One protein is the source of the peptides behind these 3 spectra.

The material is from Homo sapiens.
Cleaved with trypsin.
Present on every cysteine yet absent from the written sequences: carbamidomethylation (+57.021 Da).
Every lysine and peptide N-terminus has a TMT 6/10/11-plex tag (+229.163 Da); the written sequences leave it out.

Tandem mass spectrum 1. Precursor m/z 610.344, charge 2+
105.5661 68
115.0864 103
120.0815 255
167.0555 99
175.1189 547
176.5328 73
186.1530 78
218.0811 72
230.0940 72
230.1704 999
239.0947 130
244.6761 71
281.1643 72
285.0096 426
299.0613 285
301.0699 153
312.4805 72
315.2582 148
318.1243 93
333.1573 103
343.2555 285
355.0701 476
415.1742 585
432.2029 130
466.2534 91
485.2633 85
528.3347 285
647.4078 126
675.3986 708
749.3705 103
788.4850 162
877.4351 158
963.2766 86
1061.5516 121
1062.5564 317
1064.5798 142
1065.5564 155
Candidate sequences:
  LQGFIPCR (0.99)
Annotated peaks: 120.0815 [imm. F] | 175.1189 [y1] | 230.1704 [cleaved tag] | 315.2582 [a1] | 318.1243 [y2-NH3] | 333.1573 [internal QGF] | 343.2555 [b1] | 415.1742 [y3-NH3] | 432.2029 [y3] | 528.3347 [b3] | 647.4078 [a4] | 675.3986 [b4] | 749.3705 [y6] | 788.4850 [b5] | 877.4351 [y7]

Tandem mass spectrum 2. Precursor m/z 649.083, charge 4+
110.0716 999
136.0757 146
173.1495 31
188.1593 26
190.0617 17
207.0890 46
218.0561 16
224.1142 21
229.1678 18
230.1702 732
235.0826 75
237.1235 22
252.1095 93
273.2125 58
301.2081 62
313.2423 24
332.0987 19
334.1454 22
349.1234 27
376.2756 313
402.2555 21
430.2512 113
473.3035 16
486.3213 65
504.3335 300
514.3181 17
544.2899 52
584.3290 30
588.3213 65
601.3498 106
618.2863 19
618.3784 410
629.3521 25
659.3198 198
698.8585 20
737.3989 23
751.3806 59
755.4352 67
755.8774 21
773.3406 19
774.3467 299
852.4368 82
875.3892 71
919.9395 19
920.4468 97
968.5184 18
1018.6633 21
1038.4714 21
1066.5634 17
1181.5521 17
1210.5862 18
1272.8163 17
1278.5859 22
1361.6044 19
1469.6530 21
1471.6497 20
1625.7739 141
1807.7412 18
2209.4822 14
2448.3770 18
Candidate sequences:
  AENDDTYKDDVNHNQK (0.99)
Annotated peaks: 110.0716 [imm. H] | 136.0757 [imm. Y] | 224.1142 [internal NH-CO] | 230.1702 [cleaved tag] | 252.1095 [internal NH] | 273.2125 [a1] | 301.2081 [b1] | 376.2756 [y1] | 402.2555 [a2] | 430.2512 [b2] | 486.3213 [y2-H2O] | 504.3335 [y2] | 544.2899 [b3] | 588.3213 [internal KDD] | 601.3498 [y3-NH3] | 618.3784 [y3] | 659.3198 [b4] | 737.3989 [internal DTYK] | 751.3806 [internal YKDD] | 755.4352 [y4] | 755.8774 [b9(2+)] | 774.3467 [b5] | 875.3892 [b6] | 919.9395 [b12(2+)] | 1038.4714 [b7] | 1066.5634 [y7-NH3] | 1625.7739 [b10]

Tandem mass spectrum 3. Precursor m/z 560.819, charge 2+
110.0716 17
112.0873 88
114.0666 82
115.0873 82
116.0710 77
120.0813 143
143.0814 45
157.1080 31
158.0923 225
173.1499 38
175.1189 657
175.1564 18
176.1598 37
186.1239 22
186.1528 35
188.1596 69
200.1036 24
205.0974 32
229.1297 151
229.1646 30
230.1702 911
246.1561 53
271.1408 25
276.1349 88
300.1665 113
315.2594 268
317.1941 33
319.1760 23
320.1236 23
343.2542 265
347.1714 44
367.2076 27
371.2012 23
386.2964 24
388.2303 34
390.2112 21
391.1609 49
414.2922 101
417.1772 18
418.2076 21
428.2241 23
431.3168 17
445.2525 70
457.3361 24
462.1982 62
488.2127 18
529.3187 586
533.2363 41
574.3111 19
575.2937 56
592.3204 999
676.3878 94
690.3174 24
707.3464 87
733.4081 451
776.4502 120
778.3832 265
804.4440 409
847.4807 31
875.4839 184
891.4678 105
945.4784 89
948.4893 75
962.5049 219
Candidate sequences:
  IADFGAAAR (0.99)
Annotated peaks: 112.0873 [imm. R-NH3] | 115.0873 [internal AA-CO] | 120.0813 [imm. F] | 143.0814 [internal AA] | 157.1080 [y1-H2O] | 158.0923 [y1-NH3] | 175.1189 [y1] | 200.1036 [internal GAA] | 205.0974 [internal FG] | 229.1297 [y2-NH3] | 230.1702 [cleaved tag] | 246.1561 [y2] | 271.1408 [internal GAAA] | 276.1349 [internal FGA] | 300.1665 [y3-NH3] | 315.2594 [a1] | 317.1941 [y3] | 320.1236 [internal DFG] | 343.2542 [b1] | 347.1714 [internal FGAA] | 371.2012 [y4-NH3] | 386.2964 [a2] | 388.2303 [y4] | 391.1609 [internal ADFG] | 414.2922 [b2] | 428.2241 [y5-NH3] | 445.2525 [y5] | 529.3187 [b3] | 575.2937 [y6-NH3] | 592.3204 [y6] | 676.3878 [b4] | 690.3174 [y7-NH3] | 707.3464 [y7] | 733.4081 [b5] | 776.4502 [a6] | 778.3832 [y8] | 804.4440 [b6] | 875.4839 [b7]

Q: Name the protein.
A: Mitogen-activated protein kinase kinase kinase 1 (MAP3K1, Q13233).